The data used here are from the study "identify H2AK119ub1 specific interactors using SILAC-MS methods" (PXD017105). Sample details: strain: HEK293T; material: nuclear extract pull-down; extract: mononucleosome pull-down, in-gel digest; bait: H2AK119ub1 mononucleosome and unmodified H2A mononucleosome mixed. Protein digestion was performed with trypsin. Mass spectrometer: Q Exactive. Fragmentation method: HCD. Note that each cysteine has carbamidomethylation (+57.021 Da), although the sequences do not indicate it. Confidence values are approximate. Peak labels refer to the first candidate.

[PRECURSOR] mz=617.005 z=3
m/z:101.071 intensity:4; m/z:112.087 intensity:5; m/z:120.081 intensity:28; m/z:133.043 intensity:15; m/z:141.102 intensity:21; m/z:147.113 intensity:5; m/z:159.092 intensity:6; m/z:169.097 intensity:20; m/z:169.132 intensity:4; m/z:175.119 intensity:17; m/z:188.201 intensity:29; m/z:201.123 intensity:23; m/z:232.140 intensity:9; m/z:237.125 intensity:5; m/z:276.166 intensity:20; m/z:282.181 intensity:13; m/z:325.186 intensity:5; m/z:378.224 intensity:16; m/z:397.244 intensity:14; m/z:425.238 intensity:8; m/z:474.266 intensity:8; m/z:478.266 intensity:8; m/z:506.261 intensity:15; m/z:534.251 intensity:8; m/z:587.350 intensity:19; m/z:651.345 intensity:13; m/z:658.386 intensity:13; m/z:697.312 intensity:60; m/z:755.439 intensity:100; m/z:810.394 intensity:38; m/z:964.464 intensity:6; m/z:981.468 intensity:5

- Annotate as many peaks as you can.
  y1 175.12, y2 232.14, y4 474.27, y5 587.35, y6 658.39, y7 755.44, y7^2 378.22, b6 651.35, b5-17 506.26, a1 101.07, internal PA-28 141.10, internal PA 169.10, internal IPA 282.18, internal PVQ 325.19, R-17 immonium 112.09, C(cam) immonium 133.04

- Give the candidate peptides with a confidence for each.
  QPTPVQLGCIPAILEGR (firm)